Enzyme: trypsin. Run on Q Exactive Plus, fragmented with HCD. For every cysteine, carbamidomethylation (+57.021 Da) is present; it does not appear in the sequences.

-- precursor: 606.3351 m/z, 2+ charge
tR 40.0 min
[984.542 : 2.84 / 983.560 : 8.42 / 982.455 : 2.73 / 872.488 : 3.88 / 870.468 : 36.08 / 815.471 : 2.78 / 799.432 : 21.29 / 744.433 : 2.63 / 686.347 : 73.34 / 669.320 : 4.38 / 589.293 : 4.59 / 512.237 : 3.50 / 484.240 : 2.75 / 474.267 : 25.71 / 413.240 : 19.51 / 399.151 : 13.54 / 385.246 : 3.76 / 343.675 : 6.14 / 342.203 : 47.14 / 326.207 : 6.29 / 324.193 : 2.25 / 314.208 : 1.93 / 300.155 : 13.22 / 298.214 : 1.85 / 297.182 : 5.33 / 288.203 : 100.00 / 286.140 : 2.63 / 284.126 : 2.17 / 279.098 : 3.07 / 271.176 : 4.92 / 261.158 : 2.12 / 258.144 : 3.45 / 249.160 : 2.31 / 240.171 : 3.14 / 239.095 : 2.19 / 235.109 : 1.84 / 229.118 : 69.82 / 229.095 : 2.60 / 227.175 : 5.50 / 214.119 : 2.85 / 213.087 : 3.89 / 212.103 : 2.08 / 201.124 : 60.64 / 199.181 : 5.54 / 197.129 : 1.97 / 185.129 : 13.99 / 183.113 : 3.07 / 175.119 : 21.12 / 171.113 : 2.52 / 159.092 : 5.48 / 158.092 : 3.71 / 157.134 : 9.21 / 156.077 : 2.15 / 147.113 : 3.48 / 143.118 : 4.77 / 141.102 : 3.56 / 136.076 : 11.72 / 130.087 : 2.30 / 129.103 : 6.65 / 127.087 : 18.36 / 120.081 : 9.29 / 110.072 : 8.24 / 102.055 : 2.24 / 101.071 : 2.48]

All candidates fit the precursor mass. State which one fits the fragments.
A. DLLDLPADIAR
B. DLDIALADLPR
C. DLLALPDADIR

DLLALPDADIR, listed as C.

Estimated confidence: almost certain
Assignments: 175.119 y1 | 288.203 y2 | 474.267 y4 | 589.293 y5 | 686.347 y6 | 343.675 y6++ | 799.432 y7 | 870.468 y8 | 983.560 y9 | 229.118 b2 | 342.203 b3 | 413.240 b4 | 158.092 y1-NH3 | 271.176 y2-NH3 | 669.320 y6-NH3 | 324.193 b3-H2O | 201.124 a2 | 314.208 a3 | 385.246 a4 | 157.134 int(LA-CO) | 185.129 int(LA) | 199.181 int(LL-CO) | 213.087 int(PD) | 227.175 int(LL) | 284.126 int(PDA) | 298.214 int(LLA) | 300.155 int(ADI) | 399.151 int(PDAD) | 512.237 int(PDADI)